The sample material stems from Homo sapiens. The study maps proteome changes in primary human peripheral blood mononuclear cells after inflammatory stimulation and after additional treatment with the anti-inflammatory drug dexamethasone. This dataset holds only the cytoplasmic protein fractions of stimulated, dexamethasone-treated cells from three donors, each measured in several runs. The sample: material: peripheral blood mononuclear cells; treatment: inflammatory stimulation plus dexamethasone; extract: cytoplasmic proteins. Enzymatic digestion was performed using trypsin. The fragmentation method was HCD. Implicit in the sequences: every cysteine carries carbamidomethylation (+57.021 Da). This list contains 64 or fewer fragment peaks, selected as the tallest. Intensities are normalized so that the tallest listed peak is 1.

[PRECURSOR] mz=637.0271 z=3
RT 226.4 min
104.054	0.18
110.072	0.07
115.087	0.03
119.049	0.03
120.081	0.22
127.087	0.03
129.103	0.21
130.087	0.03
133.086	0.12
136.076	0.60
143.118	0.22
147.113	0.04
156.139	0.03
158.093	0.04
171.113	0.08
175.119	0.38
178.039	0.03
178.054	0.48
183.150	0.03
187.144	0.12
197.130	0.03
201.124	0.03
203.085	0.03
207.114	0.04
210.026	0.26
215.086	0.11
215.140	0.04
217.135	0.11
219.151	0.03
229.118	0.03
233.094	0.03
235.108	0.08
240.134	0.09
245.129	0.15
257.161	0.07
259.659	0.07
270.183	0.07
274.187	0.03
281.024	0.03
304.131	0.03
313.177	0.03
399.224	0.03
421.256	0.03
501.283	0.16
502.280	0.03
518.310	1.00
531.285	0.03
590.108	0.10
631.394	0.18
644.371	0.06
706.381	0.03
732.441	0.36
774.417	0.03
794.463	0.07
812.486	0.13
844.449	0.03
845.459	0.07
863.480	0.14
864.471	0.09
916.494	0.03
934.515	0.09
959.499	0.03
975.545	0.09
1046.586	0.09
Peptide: GLVEKLTAYAMTIPFVR, 0.99
Formula: C89H145N21O23S; Theoretical neutral mass: 1908.0543 Da; Mass error: +2.7 ppm; Backbone bonds with an ion: 12 of 16; Protein: Trifunctional enzyme subunit alpha, mitochondrial (HADHA, P40939); Protein positions: 263-279; Taxon: Homo sapiens; Residues whose order the peaks leave open: G1-L2, K5-A8
Fragment ions:
y_4 518.310
Imm-Y 136.076
y_1 175.119
y_6 732.441
a_2 143.118
Imm-F 120.081
y_5 631.394
Imm-M 104.054
y_4-NH3 501.283
PF internal 245.129
y_7 863.480
b_8 812.486
LT-CO internal 187.144
MT-H2O internal 215.086
PF-CO internal 217.135
b_9 975.545
b_10 1046.586
y_8 934.515
b_2 171.113
AY internal 235.108
y_4²⁺ 259.659
y_7-H2O 845.459
y_2-NH3 257.161
b_3 270.183
AY-CO internal 207.114
LT internal 215.140
y_1-NH3 158.093
y_3 421.256
MT internal 233.094
AMT internal 304.131
LT-H2O internal 197.130
VE internal 229.118
VE-CO internal 201.124
b_4 399.224
y_2 274.187
AM internal 203.085